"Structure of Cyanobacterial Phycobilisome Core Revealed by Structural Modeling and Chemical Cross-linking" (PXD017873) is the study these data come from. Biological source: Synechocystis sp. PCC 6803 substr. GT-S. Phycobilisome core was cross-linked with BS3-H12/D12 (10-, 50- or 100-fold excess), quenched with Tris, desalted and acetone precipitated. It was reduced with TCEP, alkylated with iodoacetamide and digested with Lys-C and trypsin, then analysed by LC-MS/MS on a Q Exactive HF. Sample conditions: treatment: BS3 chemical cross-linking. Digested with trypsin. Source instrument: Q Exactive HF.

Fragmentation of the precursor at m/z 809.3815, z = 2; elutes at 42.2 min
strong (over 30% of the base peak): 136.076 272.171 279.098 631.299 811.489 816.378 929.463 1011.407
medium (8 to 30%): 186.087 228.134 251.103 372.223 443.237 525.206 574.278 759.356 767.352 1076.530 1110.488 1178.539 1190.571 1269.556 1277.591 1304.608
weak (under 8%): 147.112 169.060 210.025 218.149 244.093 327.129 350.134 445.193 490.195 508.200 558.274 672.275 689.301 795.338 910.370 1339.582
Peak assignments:
272.171 y2
443.237 y4
574.278 y5
631.299 y6
759.356 y7
816.378 y8
929.463 y9
1076.530 y10
1190.571 y11
1304.608 y12
186.087 b2
689.301 b6
169.060 b2-17
525.206 b5-17
672.275 b6-17
Rank 1: GQQNNFLGQGMGNPR (0.99)
Modifications: none; Elemental formula: C66H104N24O22S; Monoisotopic mass: 1616.7478 Da; Matched intensity: 55%; Backbone bonds with an ion: 11 of 14; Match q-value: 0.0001; Measured neutral mass: 1616.748 Da